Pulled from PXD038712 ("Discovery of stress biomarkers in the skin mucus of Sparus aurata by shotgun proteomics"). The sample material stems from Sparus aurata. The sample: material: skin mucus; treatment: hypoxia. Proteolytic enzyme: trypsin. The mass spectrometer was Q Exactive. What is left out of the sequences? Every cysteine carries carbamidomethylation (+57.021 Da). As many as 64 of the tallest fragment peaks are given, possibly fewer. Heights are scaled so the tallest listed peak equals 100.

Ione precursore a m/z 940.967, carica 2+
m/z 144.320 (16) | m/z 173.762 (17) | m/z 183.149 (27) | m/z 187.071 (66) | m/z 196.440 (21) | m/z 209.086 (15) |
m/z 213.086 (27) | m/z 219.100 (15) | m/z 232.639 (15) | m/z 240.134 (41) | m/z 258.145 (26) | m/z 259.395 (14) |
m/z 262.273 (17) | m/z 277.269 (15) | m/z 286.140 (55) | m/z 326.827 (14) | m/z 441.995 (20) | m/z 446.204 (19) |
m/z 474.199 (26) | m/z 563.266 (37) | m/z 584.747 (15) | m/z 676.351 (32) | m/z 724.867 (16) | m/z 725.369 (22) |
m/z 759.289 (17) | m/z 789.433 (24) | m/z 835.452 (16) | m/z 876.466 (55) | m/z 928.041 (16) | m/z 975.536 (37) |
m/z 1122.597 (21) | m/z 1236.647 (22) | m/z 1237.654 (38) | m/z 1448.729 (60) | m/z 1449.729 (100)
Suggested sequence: EGVFPDNFVSILSEAEK
Match confidence: 0.99
Chemical formula: C85H129N19O29
Calculated mass: 1879.9204 Da
Matched intensity: 63%
Bonds covered: 10 of 16
Precursor neutral mass: 1879.919 Da
Peak labels: 187.071 -> b2, 213.086 -> int. PD, 258.145 -> a3, 286.140 -> b3, 474.199 -> int. FPDN, 563.266 -> y5, 676.351 -> y6, 724.867 -> y13²⁺, 725.369 -> y13²⁺ isotope, 789.433 -> y7, 876.466 -> y8, 975.536 -> y9, 1122.597 -> y10, 1236.647 -> y11, 1448.729 -> y13, 1449.729 -> y13 isotope